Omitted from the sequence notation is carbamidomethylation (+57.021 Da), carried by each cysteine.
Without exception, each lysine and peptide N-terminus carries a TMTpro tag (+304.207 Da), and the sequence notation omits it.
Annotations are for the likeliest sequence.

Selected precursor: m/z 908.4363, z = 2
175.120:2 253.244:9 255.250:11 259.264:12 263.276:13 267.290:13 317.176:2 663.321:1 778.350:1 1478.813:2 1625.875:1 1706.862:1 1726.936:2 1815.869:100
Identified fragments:
| m/z | ion |
|---|---|
| 175.12 | y1 +R |
| 663.32 | y5 |
| 778.35 | y6 +D |
| 1815.87 | prec |
First choice: MWSTIDDSQICR
Probability: 90%
Mods: only the fixed ones | Calculated monoisotopic mass: 1814.8616 Da | Intensity explained: 62% | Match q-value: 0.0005 | Neutral mass: 1814.858 Da | Stretches of unproven order: M1-D6, S8-C11

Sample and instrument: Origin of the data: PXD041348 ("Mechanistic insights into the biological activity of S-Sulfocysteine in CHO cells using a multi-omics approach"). Material from Cricetulus griseus was analysed. Conditions of this sample: run type: fraction series; strain: CHO-K1 GS; material: cells; extract: tryptic peptides, high pH reversed-phase fraction; fraction: fraction 3. Digestion was done with trypsin. Which instrument? timsTOF Pro.